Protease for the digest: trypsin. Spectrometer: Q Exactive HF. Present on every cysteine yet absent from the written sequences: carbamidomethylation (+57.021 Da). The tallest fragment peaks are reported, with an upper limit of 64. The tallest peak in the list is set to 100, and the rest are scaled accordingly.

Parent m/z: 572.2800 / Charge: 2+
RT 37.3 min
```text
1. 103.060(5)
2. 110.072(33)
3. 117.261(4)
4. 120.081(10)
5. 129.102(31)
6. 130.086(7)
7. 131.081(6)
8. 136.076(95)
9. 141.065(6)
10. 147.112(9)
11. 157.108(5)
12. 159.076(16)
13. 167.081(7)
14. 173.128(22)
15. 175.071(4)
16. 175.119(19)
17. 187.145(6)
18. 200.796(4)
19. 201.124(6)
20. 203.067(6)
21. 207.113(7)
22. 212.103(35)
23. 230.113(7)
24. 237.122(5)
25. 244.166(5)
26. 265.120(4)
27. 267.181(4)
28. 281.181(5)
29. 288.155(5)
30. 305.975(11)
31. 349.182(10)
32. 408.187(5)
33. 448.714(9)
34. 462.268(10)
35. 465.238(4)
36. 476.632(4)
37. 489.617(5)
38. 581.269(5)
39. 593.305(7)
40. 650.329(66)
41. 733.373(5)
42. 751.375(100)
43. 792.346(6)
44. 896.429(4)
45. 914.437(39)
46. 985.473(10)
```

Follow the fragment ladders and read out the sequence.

For the precursor at m/z 572.2800 in charge state 2+, the neutral mass is 1142.545 Da.

y ladder from the C-terminus, baseline water + proton = 19.018:
y1 175.119: +156.101 = R
y3 349.182: +174.063 = tentatively S + S
y4 462.268: +113.086 = L/I
y5 593.305: +131.037 = M
y6 650.329: +57.024 = G
y7 751.375: +101.046 = T
y8 914.437: +163.062 = Y
y9 985.473: +71.036 = A
From the last y ion to the whole peptide (MH+): 158.08 = tentatively A + S, or G + T, order unknown

The b series is read from the N-terminus and starts from a proton (1.007):
b2 159.076: +158.069 = tentatively A + S, or G + T, order unknown
b3 230.113: +71.037 = A

From these steps alone: [158.069 Da]AYTGML[174.063 Da]R. I and L are not distinguished.

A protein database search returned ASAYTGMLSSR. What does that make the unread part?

- AS: calculated 158.069, observed 158.069
- SS: calculated 174.064, observed 174.063
The whole peptide comes to 1142.539 Da, against 1142.545 measured.

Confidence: confident, 99%
What each peak is:
m/z 751.375: y7
m/z 136.076: immonium Y
m/z 650.329: y6
m/z 914.437: y8
m/z 212.103: b3-H2O
m/z 173.128: LS-CO internal
m/z 175.119: y1
m/z 159.076: b2
m/z 985.473: y9
m/z 349.182: y3
m/z 462.268: y4
m/z 448.714: y8-H2O^2+
m/z 593.305: y5
m/z 230.113: b3
m/z 141.065: b2-H2O
m/z 201.124: LS internal
m/z 131.081: a2
m/z 733.373: y7-H2O
m/z 237.122: YT-CO internal
m/z 157.108: y1-H2O
m/z 288.155: y5-H2O^2+
m/z 175.071: SS internal
m/z 896.429: y8-H2O
m/z 265.120: YT internal